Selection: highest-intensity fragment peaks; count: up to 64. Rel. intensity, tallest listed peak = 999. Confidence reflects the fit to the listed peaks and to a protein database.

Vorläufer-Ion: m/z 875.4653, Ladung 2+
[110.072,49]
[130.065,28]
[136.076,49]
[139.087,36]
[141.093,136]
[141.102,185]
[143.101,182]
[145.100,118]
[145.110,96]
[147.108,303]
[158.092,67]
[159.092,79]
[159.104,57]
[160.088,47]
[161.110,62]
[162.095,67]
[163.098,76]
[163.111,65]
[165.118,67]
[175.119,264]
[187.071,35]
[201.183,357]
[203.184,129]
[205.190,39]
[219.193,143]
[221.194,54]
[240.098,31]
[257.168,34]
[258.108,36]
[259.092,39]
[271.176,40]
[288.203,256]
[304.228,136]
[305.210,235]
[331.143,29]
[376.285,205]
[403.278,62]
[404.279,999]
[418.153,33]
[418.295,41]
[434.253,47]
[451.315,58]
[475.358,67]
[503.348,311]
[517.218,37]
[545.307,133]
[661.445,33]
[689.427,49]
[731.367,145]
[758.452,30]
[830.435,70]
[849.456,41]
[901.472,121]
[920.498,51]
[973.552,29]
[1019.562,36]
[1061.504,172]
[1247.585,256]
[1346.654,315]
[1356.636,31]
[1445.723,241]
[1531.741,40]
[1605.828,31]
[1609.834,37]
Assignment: (itraq8)-VVWC(cam)AVGEQELR, probability 0.99
Formula: C70[13C]7H124N21[15N]O22S | Theoretical neutral mass: 1748.9186 Da | Intensity explained: 55% | Bonds covered: 9 of 11 | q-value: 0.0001 | Protein match: Lactotransferrin (LTF, P02788) | Position in protein: 364-375 | Taxon: Homo sapiens | Precursor neutral mass: 1748.916 Da
Peak identities:
175.12,y1
288.20,y2
545.31,y4
731.37,y6
830.44,y7
901.47,y8
1061.50,y9
1247.59,y10
1346.65,y11
404.28,b1
503.35,b2
689.43,b3
849.46,b4
920.50,b5
1019.56,b6
158.09,y1-NH3
271.18,y2-NH3
376.29,a1
475.36,a2
187.07,internal GE
240.10,internal EQ-H2O
258.11,internal EQ
331.14,internal C(cam)AV
418.15,internal WC(cam)A
159.09,W immonium
305.21,intact tag

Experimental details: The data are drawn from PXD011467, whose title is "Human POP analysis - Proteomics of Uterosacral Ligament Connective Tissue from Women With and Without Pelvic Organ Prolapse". The sample was taken from Homo sapiens. The study looks for proteins that differ in uterosacral ligament connective tissue between women with pelvic organ prolapse and control women. Tissue from four prolapse patients and four controls was labelled with iTRAQ, and the labelled samples were pooled and analysed together; candidates were checked by western blot. Experimental condition: material: uterosacral ligament connective tissue. Proteins were subjected to digestion with trypsin. The experiment used Q Exactive as its mass spectrometer.